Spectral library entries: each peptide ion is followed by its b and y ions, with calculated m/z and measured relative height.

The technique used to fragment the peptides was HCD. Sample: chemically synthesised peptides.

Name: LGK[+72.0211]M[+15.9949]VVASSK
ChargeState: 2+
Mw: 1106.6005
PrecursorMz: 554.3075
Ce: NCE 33
mzs: [147.1128,171.1128,234.1448,321.1768,371.2289,392.2140,469.2548,491.2824,497.7655,518.2643,590.3508,617.3327,737.3862,937.5023,994.5237]
intensities: [34,23,52,65,73,96,61,69,19,19,73,20,100,21,96]
label: ["y1","b2","y2","y3","b3","y4","y8 2+","y5","y9 2+","b4","y6","b5","y7","y8","y9"]

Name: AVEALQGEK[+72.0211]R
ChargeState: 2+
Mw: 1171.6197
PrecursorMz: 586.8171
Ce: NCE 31
mzs: [171.1128,175.1190,300.1554,345.1825,371.1925,375.2350,401.7245,437.2431,484.2766,504.2776,561.2991,612.3351,669.3566,689.3577,802.4418,873.4789,1002.5214,1101.5898]
intensities: [100,28,52,7,46,29,6,1,8,8,87,2,1,92,51,50,59,1]
label: ["b2","y1","b3","y5 2+","b4","y2","y6 2+","y7 2+","b5","y3","y4","b6","b7","y5","y6","y7","y8","y9"]

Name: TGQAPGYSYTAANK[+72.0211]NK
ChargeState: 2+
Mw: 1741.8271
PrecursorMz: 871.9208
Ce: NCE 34
mzs: [147.1128,159.0764,261.1557,287.1350,358.1721,461.2718,575.3148,646.3519,675.3097,693.3384,717.3890,728.8570,818.4366,925.4050,981.5000,1068.5320,1231.5953,1288.6168,1385.6696,1456.7067]
intensities: [12,18,9,81,31,12,23,28,2,24,24,4,31,4,24,43,10,23,100,9]
label: ["y1","b2","y2","b3","b4","y3","y4","y5","b7","y12 2+","y6","y13 2+","y7","b9","y8","y9","y10","y11","y12","y13"]

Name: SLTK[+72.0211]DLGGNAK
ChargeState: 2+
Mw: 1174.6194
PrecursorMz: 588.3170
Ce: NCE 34
mzs: [147.1128,201.1234,218.1499,302.1711,332.1928,389.2143,437.7351,446.2358,479.7456,488.2589,502.2871,544.8010,559.3198,617.3141,674.3468,874.4629,958.4840,975.5106]
intensities: [16,49,13,25,7,14,8,50,3,18,3,2,49,3,100,50,6,75]
label: ["y1","b2","y2","b3","y3","y4","y8 2+","y5","b9 2+","y9 2+","b4","y10 2+","y6","b5","y7","y8","b9","y9"]

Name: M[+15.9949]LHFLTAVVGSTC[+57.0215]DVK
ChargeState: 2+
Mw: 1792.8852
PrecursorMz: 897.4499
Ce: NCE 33
mzs: [147.1128,246.1812,261.1267,361.2082,398.1856,465.2493,543.2943,545.2541,658.3381,759.3858,766.3400,830.4229,929.4913,1028.5597]
intensities: [33,41,4,18,100,7,7,55,30,13,16,28,40,24]
label: ["y1","y2","b2","y3","b3","b8 2+","b10 2+","b4","b5","b6","y7","b7","b8","b9"]

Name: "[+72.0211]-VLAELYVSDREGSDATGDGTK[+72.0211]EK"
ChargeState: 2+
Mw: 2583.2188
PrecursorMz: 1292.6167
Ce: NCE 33
mzs: [147.1128,276.1554,285.1809,356.2180,476.2715,485.2606,577.3192,598.3447,634.3406,761.4080,761.8526,907.4367,978.4738,993.9480,1150.5299,1606.7595,1724.7570,1778.8444,1950.8927,1986.8887]
intensities: [17,12,84,68,30,100,11,42,56,13,25,20,38,17,18,37,18,19,35,17]
label: ["y1","y2","b2","b3","y3","b4","y4","b5","y5","b6","y14 2+","y8","y9","y18 2+","y21 2+","b14","y16","b16","b18","y18"]

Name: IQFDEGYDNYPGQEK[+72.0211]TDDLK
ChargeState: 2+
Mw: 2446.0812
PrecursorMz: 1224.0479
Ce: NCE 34
mzs: [147.1128,242.1499,260.1969,490.2508,591.2985,791.4146,920.4571,1105.5371,1202.5900,1365.6532,1479.6962]
intensities: [11,43,10,9,14,15,13,13,100,9,8]
label: ["y1","b2","y2","y4","y5","y6","y7","y9","y10","y11","y12"]

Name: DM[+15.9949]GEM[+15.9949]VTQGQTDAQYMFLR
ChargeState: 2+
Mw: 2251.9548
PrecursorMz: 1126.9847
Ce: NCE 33
mzs: [175.1190,263.0696,288.2030,320.0911,435.2714,449.1337,566.3119,596.1691,729.3752,857.4338,928.4709,1043.4979,1144.5455,1329.6256,1457.6842,1558.7318]
intensities: [64,27,18,22,26,16,27,16,33,16,96,16,42,100,35,59]
label: ["y1","b2","y2","b3","y3","b4","y4","b5","y5","y6","y7","y8","y9","y11","y12","y13"]